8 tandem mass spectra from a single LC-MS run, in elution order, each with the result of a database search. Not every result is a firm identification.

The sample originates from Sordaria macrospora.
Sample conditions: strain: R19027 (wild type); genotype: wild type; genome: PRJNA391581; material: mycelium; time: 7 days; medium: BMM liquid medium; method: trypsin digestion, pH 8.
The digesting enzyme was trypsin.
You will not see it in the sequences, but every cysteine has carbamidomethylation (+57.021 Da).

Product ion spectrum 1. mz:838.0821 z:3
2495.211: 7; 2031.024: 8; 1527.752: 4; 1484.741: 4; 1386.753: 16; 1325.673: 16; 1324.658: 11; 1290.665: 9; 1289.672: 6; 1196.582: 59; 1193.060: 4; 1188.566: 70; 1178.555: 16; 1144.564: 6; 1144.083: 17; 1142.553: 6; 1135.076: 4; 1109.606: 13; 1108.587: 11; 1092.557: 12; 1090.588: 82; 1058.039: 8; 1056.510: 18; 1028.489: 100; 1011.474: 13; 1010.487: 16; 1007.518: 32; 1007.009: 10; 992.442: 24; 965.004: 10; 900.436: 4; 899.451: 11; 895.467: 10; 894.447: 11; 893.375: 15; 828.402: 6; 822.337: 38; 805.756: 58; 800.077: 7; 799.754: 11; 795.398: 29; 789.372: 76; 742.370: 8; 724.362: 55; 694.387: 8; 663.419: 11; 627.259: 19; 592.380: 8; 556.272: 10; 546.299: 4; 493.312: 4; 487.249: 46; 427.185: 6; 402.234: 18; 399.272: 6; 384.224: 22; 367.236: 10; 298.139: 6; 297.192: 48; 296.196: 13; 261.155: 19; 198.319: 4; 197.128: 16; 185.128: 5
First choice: KTATPAEEAEPAKPVVAPAS[+79.9663]PENK
How sure: 98%
Elemental formula: C106H175N28O40P; Mass error: -0.5 ppm; Backbone bonds with an ion: 11 of 23; Order taken from the database: K1-T4, P5-E8, P11-A12, P14-V15, P18-S20, P21-E22, N23-K24
Fragment ions:
ion	m/z
internal-PV	197.128
y(2)	261.155
internal-PVV	296.196
internal-PAK	297.192
internal-PAE	298.139
internal-PVVA	367.236
b(4)-18	384.224
b(4)	402.234
y(4)	487.249
internal-PAKPV	493.312
y(5)-98	556.272
internal-PAKPVV	592.380
internal-PAEEAE	627.259
y(7)-98	724.362
y(8)-98	795.398
y(7)	822.337
b(8)	828.402
y(8)	893.375
b(9)	899.451
y(9)	992.442
y(20)-98(2+)	1007.009
b(10)-18	1010.487
b(10)	1028.489
y(11)-98	1090.588
b(12)-18	1178.555
y(11)	1188.566
b(12)	1196.582
b(13)	1324.658
b(13)+i	1325.673
y(14)	1484.741

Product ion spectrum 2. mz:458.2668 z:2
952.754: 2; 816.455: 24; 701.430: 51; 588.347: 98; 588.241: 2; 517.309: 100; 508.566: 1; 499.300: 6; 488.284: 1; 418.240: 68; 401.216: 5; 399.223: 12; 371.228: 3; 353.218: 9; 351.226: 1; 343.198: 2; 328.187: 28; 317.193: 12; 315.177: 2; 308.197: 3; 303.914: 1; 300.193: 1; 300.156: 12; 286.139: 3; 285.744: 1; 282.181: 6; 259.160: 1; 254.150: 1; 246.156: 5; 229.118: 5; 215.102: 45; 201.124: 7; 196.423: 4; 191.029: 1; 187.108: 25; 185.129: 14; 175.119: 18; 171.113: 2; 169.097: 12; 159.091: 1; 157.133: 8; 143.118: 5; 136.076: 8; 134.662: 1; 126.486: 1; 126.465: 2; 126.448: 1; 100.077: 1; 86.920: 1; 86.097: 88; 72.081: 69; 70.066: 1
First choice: VDLAVTAAR
How sure: 99%
Elemental formula: C39H70N12O13; Mass error: +0.6 ppm; Backbone bonds with an ion: 8 of 8; Order taken from the database: none
Fragment ions:
ion	m/z
Imm-V	72.081
Imm-L/I	86.097
internal-AV-28	143.118
internal-LA-28	157.133
internal-AV	171.113
y(1)	175.119
internal-LA	185.129
a(2)	187.108
internal-VT	201.124
b(2)	215.102
internal-DL	229.118
y(2)	246.156
y(5)(2+)	259.160
internal-DLA	300.156
a(3)	300.193
y(3)	317.193
b(3)	328.187
internal-AVTA	343.198
a(4)	371.228
b(4)	399.223
y(4)-17	401.216
y(4)	418.240
y(5)-18	499.300
y(5)	517.309
y(6)	588.347
y(7)	701.430
y(8)	816.455

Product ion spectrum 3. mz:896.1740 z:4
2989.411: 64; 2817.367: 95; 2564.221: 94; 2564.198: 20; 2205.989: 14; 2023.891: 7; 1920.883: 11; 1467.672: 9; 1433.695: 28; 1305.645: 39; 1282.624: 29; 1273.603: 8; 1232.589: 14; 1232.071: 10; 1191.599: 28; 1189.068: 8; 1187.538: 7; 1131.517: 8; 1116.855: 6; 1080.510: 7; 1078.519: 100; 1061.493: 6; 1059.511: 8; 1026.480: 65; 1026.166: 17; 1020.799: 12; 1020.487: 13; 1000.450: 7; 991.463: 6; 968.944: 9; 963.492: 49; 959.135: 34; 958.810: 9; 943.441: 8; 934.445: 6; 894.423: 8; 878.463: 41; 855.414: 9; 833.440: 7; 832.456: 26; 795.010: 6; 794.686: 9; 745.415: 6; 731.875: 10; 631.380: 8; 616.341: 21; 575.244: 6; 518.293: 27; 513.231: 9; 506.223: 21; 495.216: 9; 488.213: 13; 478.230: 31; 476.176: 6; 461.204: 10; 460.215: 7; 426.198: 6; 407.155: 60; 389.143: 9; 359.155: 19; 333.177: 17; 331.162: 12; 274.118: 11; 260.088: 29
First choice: FSGDVSN[+0.9840]GPGVTSGLREPTSSDGANIDMSNIGKGEK
How sure: 60%
Fragment ions:
ion	m/z
internal-SGD	260.088
b(3)-18	274.118
y(3)	333.177
internal-SGDV	359.155
b(4)-18	389.143
b(4)	407.155
a(5)	478.230
b(5)-18	488.213
b(5)	506.223
y(5)	518.293
b(6)-18	575.244
y(6)	631.380
y(7)	745.415
y(8)	832.456
y(25)(3+)	855.414
y(9)	963.492
y(10)-17	1061.493
y(10)	1078.519
y(11)	1191.599
y(25)-18(2+)	1273.603
y(25)(2+)	1282.624
y(12)	1305.645
y(14)	1433.695
y(19)	1920.883
b(23)	2205.989
y(25)	2564.221
y(28)	2817.367
y(30)	2989.411

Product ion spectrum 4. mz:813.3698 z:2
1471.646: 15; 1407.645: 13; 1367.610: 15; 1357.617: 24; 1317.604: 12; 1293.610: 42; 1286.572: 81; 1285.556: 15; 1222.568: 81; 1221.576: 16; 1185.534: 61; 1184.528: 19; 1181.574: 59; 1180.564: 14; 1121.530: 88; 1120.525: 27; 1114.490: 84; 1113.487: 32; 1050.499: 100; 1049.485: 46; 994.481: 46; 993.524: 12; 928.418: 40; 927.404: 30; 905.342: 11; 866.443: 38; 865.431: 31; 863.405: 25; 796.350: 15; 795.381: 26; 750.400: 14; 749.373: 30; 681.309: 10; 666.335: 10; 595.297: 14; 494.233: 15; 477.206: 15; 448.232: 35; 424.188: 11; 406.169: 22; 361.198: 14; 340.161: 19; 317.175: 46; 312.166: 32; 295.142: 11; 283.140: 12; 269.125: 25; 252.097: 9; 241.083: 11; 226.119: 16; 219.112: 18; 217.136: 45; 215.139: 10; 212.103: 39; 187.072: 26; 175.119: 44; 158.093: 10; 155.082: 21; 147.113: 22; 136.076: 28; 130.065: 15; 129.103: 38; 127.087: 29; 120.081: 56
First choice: GPNATAWNM[+15.9949]AFSWR selected as M+1
How sure: 98%
Elemental formula: C73H101N21O20S; Backbone bonds with an ion: 11 of 13; Order taken from the database: G1-P2, N8-M9
Fragment ions:
ion	m/z
Imm-F	120.081
a(2)	127.087
b(2)	155.082
y(1)-17	158.093
y(1)	175.119
b(3)-17	252.097
b(3)	269.125
internal-PNA	283.140
a(4)	312.166
b(4)	340.161
y(2)	361.198
b(5)-17	424.188
y(3)	448.232
b(6)-18	494.233
y(4)	595.297
y(5)	666.335
b(7)-17	681.309
y(6)-64	749.373
y(6)-17	796.350
y(7)	927.404
y(8)	1113.487
y(8)+i	1114.490
y(9)-64	1120.525
y(9)-64+i	1121.530
y(9)	1184.528
y(9)+i	1185.534
y(10)-64	1221.576
y(10)-64+i	1222.568

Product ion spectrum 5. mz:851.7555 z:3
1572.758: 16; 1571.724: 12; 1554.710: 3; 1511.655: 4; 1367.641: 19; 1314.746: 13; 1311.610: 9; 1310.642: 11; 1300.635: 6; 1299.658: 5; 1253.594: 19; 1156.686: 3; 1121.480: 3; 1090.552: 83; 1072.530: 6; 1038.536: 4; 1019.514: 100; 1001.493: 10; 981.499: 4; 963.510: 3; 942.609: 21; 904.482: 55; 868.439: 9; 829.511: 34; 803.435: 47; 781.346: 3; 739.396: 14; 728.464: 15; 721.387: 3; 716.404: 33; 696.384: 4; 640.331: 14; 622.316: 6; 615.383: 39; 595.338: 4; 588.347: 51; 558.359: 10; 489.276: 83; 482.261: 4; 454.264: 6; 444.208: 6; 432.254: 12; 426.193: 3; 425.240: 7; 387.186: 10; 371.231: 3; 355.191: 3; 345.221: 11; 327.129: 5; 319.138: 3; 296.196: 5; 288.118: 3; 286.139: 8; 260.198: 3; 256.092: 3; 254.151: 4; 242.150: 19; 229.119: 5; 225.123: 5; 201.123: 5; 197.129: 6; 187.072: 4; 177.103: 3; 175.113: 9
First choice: ADVTGPVVEIGFGGYADTSQVGSGLR selected as M+1
How sure: 90%
Elemental formula: C111H174N30O39; Backbone bonds with an ion: 21 of 25; Order taken from the database: A1-D2, P6-V7, G24-R26
Fragment ions:
ion	m/z
b(2)	187.072
internal-PV	197.129
internal-VT	201.123
internal-VE	229.119
internal-GPV	254.151
b(3)	286.139
internal-ADT	288.118
internal-PVV	296.196
internal-GFGG	319.138
y(3)	345.221
b(4)	387.186
internal-PVVE	425.240
b(5)-18	426.193
y(4)	432.254
b(5)	444.208
y(5)	489.276
y(6)	588.347
b(7)-18	622.316
b(7)	640.331
y(7)	716.404
b(8)-18	721.387
b(8)	739.396
y(8)	803.435
b(9)	868.439
y(9)	904.482
b(10)-18	963.510
y(10)-18	1001.493
y(10)	1019.514
b(11)	1038.536
y(11)-18	1072.530
y(11)	1090.552
y(12)	1253.594
b(14)	1299.658
y(13)	1310.642
y(14)	1367.641
y(16)-17	1554.710
y(16)	1571.724

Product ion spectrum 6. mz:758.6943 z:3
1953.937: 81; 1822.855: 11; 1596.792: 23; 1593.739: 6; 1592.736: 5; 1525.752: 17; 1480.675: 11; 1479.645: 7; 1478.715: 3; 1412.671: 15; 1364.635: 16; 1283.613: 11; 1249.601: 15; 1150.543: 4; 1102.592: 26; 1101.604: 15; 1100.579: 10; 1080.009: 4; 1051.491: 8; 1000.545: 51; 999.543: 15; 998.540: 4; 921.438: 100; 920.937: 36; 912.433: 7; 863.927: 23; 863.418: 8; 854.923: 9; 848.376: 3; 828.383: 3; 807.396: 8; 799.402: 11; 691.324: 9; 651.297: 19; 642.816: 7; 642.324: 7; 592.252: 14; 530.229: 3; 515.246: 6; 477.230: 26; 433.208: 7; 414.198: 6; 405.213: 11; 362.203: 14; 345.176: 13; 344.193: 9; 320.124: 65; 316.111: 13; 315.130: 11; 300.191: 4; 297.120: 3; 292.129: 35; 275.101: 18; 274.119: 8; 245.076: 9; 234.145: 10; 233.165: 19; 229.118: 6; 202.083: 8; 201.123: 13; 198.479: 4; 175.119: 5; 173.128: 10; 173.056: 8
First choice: N[+0.9840]GFIDEALEGLREHVDDQSK selected as M+1
How sure: 90%
Elemental formula: C96H149N27O37; Backbone bonds with an ion: 14 of 19; Order taken from the database: N1-G2, G10-E13, S19-K20
Fragment ions:
ion	m/z
b(2)	173.056
internal-ID-28	201.123
internal-ID	229.118
y(2)	234.145
internal-DE	245.076
a(3)	292.129
internal-DEA	316.111
b(3)	320.124
y(3)-18	344.193
y(3)-17	345.176
y(3)	362.203
a(4)	405.213
b(4)	433.208
y(4)	477.230
b(5)-18	530.229
y(5)	592.252
y(11)(2+)	642.324
y(6)	691.324
y(7)	828.383
y(15)(2+)	863.418
y(15)(2+)+i	863.927
y(16)(2+)	920.937
y(16)(2+)+i	921.438
y(12)	1412.671
y(13)	1525.752
y(14)	1596.792
y(16)-18	1822.855
y(17)	1953.937

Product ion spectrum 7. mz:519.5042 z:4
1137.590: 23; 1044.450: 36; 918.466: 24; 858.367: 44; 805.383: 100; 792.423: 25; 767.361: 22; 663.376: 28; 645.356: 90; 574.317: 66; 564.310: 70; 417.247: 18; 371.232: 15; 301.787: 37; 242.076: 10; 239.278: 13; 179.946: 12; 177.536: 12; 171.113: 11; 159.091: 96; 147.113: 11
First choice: DEKPDICWLLCAGQELK
How sure: 90%
Elemental formula: C90H143N23O29S2; Mass error: +0.6 ppm; Backbone bonds with an ion: 7 of 16; Order taken from the database: D1-C7, G13-L16
Fragment ions:
ion	m/z
y(1)	147.113
Imm-W	159.091
y(3)-18	371.232
y(5)	574.317
y(6)	645.356
y(7)	805.383
b(7)	858.367
y(8)	918.466
b(8)	1044.450

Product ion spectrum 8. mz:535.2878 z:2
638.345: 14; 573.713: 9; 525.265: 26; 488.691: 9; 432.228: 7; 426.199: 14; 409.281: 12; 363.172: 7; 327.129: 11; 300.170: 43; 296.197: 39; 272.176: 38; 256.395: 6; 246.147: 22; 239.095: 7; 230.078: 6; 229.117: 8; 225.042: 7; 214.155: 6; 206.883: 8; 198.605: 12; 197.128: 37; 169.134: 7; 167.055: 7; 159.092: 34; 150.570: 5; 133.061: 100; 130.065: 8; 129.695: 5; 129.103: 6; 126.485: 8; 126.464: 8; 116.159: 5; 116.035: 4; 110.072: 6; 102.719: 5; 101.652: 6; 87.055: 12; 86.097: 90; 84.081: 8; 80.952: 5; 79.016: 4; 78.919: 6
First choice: NDPVVLWLN
How sure: 99%
Elemental formula: C50H76N12O14; Mass error: +0.6 ppm; Backbone bonds with an ion: 7 of 8; Order taken from the database: N1-D2
Fragment ions:
ion	m/z
Imm-L/I	86.097
a(1)	87.055
y(1)-17	116.035
y(1)	133.061
Imm-W	159.092
internal-PV-28	169.134
internal-PV	197.128
y(2)-17	229.117
b(2)	230.078
y(2)	246.147
internal-LW-28	272.176
internal-PVV	296.197
internal-LW	300.170
b(3)	327.129
internal-PVVL	409.281
b(4)	426.199
y(3)	432.228
b(5)	525.265
b(6)	638.345